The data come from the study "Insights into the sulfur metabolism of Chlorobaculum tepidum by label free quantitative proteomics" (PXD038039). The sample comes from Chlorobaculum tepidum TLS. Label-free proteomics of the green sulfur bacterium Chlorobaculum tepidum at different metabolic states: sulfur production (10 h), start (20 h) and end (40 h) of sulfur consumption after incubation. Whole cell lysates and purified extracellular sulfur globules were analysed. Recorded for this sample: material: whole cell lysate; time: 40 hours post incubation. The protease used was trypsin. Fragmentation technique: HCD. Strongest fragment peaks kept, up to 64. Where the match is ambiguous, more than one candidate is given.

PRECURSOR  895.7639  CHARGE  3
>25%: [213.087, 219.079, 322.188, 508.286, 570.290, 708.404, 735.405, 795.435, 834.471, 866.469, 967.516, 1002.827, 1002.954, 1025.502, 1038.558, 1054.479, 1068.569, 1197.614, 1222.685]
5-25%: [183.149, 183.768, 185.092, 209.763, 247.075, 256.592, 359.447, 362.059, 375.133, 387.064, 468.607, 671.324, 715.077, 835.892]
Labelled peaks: 322.188 y2 +FR; 508.286 y4 +SV; 708.404 y6 +SL; 795.435 y7 +S; 866.469 y8 +A; 967.516 y9 +T; 1068.569 y10 +T; 1197.614 y11 +E; 247.075 b2 +DM; 375.133 b3 +Q; 1054.479 b9; 219.079 a2
Top candidate: DMQEDKPPLFDTAETTASSLSVFR 90%
Chemical formula: C116H181N29O42S; Precursor error: +2.2 ppm; Matched intensity: 55%; Protein: Argininosuccinate lyase (argH, Q8KDJ5); Location: 327-350; Organism: Chlorobaculum tepidum; Measured neutral mass: 2684.270 Da; Order taken from the database: D1-M2, E4-L9, F10-A13, S19-L20, S21-V22, F23-R24
Apparently also in the isolation window: VASTPNAIGFVGLGFVDK/2 at m/z 896.49, with 570.290 b6; 735.405 y7; 834.471 y8; 1038.558 y10; 1222.685 y12